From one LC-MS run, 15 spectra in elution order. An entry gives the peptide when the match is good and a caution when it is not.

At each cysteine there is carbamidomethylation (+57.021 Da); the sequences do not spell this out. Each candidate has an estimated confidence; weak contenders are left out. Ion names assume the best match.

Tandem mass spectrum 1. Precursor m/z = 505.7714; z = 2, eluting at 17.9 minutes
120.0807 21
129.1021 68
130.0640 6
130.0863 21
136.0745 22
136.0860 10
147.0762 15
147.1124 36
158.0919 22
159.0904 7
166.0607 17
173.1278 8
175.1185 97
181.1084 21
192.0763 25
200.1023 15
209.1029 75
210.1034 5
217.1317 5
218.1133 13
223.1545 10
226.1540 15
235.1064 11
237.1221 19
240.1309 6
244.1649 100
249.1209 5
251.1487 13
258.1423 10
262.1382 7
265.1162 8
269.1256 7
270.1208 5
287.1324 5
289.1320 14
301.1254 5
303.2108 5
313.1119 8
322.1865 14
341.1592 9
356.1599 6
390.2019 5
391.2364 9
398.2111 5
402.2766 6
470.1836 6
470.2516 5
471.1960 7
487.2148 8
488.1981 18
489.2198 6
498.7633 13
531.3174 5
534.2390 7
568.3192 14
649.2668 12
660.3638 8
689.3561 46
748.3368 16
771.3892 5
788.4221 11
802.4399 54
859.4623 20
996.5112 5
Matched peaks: none made
Call: unidentified

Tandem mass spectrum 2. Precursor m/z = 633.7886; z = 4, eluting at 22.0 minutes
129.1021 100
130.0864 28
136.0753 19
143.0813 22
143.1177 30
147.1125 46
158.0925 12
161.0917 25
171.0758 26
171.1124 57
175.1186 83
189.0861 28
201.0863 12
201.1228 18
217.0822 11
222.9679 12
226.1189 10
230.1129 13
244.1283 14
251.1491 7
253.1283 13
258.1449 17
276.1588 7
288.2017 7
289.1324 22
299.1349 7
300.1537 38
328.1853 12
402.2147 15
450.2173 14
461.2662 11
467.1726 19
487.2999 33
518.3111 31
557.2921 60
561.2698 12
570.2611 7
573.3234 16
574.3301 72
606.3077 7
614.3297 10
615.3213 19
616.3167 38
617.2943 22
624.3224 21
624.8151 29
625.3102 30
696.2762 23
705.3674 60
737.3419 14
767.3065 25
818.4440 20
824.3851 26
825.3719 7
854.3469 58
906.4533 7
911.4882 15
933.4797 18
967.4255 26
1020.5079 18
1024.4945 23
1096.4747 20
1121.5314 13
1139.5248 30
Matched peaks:
175.1186	y1 +R
487.2999	y4 +PSK
574.3301	y5 +S
705.3674	y6 +M
818.4440	y7 +L
933.4797	y8 +D
1020.5079	y9 +S
189.0861	b2 +ST
158.0925	y1-NH3
171.0758	b2-H2O
299.1349	b3-H2O
161.0917	a2
Call: STQSENQHQGAQDTSDLMSPSKR, 0.90
Precursor error: -2.1 ppm
Intensity explained: 26%
Probable second peptide in the scan: VAELSATQCCK, 2+, precursor 633.79. Ions: y1 147.1125, b2 171.1124, b3 300.1537, y3 467.1726, y5 696.2762, y7 854.3469, y8 967.4255, y9 1096.4747

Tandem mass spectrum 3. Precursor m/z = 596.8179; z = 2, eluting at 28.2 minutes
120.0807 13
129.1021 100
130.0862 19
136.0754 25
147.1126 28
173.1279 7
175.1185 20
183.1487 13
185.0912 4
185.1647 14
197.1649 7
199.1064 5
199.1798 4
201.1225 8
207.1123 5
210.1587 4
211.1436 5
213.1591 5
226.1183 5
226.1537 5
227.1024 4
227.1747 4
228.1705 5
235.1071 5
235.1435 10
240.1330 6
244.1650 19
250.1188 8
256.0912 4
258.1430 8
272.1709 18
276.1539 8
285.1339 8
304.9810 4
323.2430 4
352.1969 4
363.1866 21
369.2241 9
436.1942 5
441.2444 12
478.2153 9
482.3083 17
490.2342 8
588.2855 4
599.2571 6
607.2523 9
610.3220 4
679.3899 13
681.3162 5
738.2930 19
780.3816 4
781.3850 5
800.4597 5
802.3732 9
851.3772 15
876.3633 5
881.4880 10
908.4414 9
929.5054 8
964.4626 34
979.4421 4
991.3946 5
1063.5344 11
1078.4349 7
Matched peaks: none made
Call: unassigned

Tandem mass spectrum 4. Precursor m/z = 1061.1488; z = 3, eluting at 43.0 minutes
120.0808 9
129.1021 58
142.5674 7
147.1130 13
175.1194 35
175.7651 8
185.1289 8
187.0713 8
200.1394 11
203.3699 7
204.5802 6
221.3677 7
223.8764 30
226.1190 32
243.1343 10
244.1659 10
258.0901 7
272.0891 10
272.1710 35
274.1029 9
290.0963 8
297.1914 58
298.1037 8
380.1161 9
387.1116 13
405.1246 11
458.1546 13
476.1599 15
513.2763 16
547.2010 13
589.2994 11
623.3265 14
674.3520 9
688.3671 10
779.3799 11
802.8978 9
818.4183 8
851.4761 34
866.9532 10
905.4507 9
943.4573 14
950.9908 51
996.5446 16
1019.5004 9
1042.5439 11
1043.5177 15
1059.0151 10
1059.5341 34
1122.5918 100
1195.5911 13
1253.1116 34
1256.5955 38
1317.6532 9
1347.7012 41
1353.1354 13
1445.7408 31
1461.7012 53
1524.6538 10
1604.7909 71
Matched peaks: none made
Call: no confident match

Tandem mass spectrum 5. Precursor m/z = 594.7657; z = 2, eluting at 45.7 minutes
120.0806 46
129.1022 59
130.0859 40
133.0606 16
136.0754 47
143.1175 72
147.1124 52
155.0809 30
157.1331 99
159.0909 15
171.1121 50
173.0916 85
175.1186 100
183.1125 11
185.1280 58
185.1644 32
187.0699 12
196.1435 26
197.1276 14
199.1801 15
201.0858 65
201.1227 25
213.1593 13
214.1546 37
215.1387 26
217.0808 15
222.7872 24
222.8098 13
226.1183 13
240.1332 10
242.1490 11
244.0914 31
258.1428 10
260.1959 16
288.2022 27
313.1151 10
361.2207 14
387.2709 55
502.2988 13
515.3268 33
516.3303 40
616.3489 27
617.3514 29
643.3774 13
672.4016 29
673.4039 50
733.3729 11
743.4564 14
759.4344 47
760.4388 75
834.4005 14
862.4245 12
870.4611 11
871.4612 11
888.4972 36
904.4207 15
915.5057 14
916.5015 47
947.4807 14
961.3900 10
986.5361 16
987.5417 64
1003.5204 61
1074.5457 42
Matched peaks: none made
Call: unidentified

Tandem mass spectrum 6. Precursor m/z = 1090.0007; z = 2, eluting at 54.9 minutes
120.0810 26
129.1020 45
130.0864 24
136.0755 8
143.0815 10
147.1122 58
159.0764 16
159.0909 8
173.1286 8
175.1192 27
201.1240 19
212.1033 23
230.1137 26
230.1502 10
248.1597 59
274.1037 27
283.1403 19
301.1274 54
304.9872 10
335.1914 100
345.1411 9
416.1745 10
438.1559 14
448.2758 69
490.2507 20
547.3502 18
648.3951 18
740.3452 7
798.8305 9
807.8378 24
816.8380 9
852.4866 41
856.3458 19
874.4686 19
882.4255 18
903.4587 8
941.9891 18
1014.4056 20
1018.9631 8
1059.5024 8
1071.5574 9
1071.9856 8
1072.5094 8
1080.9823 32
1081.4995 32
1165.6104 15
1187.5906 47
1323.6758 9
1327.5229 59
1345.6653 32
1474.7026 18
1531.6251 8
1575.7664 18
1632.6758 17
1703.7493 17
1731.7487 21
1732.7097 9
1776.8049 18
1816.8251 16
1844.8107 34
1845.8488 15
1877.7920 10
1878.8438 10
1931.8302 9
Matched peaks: none made
Call: no reliable match

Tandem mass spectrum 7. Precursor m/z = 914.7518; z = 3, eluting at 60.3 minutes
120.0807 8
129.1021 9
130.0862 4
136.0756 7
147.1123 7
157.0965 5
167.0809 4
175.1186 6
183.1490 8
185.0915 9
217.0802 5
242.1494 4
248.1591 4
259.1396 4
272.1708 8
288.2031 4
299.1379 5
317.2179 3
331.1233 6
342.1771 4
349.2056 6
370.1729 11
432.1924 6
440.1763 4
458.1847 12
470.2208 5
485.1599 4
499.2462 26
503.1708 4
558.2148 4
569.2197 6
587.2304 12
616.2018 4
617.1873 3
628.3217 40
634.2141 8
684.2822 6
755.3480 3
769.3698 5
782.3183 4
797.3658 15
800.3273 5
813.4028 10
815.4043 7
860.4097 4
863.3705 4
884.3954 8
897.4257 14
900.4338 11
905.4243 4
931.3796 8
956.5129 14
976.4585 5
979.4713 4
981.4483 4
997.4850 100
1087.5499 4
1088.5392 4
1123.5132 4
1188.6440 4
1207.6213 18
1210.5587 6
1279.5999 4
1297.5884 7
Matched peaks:
147.1123	y1 +K
997.4850	y15 2+
1297.5884	y20 2+
129.1021	y1-H2O
130.0862	y1-NH3
458.1847	internal-NEDV
120.0807	imm(F)
136.0756	imm(Y)
Call: M(ox)GNWNEDVYLEEERMRHFLEK isolated at M+1, 0.25

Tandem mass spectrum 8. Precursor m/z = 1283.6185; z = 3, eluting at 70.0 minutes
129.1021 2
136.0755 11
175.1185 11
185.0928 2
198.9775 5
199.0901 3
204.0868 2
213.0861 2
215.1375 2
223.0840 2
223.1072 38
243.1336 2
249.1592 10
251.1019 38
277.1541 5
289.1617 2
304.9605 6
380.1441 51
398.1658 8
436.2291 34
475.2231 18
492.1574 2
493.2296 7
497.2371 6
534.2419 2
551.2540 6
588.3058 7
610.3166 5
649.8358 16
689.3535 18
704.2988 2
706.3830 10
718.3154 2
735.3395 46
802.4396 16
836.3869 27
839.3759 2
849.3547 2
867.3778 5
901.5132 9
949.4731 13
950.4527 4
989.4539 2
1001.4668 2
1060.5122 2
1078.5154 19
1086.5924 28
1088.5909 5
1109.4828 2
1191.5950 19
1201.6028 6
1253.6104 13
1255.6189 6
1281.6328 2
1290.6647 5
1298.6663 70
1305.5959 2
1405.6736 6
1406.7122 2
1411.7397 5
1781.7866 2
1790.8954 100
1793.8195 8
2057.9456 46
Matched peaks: none made
Call: unknown

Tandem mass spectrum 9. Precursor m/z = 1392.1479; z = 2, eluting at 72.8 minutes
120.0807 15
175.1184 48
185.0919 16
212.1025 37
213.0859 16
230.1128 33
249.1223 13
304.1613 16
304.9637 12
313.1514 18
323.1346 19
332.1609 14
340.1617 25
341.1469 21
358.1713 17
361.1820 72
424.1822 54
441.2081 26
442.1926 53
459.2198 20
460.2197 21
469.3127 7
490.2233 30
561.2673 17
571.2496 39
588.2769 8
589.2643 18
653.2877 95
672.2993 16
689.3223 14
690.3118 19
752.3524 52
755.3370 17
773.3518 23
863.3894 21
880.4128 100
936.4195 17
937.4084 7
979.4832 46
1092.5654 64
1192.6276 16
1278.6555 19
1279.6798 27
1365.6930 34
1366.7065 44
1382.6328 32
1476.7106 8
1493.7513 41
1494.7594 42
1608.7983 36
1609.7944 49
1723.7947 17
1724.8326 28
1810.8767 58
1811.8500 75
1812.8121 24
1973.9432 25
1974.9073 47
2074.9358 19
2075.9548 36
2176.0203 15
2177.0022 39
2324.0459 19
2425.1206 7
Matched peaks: none made
Call: no peptide assigned

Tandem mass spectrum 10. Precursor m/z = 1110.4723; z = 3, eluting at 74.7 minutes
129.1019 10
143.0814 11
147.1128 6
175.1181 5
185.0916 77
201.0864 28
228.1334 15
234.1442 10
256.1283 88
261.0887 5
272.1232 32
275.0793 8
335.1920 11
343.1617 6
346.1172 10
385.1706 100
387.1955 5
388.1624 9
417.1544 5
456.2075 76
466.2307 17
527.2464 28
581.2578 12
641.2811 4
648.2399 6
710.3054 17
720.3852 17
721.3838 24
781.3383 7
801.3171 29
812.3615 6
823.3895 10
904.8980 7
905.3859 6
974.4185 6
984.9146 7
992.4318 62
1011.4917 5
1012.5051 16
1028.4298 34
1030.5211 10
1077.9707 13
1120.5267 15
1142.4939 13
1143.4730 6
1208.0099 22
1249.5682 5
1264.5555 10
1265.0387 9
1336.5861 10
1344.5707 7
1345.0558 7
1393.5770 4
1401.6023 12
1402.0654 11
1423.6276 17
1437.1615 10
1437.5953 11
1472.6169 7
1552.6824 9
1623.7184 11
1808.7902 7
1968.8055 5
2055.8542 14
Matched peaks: none made
Call: no confident match

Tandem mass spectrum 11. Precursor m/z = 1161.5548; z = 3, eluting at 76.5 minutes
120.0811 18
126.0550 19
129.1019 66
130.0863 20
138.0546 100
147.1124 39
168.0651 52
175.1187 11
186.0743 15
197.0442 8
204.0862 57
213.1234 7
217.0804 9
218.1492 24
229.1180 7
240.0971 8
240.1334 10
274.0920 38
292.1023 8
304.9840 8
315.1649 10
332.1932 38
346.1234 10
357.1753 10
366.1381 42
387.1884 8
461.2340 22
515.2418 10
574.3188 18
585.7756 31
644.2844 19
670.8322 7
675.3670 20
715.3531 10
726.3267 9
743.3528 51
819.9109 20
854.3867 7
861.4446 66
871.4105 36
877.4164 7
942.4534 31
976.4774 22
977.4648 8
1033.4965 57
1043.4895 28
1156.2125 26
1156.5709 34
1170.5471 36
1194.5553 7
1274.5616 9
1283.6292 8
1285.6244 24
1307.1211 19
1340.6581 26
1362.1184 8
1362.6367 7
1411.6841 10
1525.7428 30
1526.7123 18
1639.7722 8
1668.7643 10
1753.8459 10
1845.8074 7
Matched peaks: none made
Call: unidentified

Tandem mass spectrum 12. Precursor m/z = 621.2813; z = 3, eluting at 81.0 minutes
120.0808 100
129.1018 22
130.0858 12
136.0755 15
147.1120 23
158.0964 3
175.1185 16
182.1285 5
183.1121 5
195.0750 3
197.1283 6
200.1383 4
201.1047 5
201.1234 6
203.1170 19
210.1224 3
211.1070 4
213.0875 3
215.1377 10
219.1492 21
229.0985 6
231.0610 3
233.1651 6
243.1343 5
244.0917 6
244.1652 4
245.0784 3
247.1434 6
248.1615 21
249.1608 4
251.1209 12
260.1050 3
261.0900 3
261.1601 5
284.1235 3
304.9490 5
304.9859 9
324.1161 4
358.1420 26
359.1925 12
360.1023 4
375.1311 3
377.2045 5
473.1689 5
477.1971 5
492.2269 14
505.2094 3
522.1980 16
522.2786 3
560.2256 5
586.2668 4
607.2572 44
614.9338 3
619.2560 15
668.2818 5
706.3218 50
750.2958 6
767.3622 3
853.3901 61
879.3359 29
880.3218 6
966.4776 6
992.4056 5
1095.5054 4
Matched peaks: none made
Call: unassigned

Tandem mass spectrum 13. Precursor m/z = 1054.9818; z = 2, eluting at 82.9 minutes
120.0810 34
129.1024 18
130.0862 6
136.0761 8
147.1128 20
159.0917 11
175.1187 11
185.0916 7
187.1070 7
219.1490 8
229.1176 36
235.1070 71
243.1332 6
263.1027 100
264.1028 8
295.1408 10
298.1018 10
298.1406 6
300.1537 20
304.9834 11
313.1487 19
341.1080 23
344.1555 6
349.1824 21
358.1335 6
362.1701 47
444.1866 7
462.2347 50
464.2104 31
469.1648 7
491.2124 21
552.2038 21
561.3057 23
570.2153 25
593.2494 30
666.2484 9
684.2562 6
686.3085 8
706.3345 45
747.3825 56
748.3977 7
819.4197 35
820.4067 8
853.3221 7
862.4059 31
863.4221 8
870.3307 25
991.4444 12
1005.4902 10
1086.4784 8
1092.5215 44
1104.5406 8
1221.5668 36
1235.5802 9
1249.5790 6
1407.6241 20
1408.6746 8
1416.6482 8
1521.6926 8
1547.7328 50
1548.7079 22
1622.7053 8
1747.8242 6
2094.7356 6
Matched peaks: none made
Call: no peptide assigned

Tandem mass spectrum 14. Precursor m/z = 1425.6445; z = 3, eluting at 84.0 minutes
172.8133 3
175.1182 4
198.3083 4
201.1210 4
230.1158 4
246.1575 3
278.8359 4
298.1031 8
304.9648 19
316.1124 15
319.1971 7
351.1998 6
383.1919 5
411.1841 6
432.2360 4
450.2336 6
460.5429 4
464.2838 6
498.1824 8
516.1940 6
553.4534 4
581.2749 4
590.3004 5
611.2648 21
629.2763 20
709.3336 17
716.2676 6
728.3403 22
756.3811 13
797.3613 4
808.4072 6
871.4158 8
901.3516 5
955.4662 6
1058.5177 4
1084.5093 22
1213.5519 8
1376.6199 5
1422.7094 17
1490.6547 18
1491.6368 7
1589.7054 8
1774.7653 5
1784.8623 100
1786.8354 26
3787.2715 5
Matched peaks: none made
Call: no confident match

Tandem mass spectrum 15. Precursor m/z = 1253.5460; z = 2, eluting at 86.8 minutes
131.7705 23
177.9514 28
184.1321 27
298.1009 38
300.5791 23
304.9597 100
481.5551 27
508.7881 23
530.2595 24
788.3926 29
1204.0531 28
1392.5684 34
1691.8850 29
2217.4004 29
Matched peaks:
788.3926	y7
Call: LNEVTSFDYECTTTGPQTDEAK, 0.60

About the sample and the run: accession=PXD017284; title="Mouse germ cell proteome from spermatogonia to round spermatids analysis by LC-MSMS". The sample comes from Mus musculus. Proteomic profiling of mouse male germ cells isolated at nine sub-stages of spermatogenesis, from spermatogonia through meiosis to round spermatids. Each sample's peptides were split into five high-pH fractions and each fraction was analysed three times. Recorded for this sample: material: male germ cells; time: round spermatids; fraction: fraction 1. The proteins were cleaved with trypsin. The instrument in this experiment was Q Exactive HF; ions were fragmented by HCD.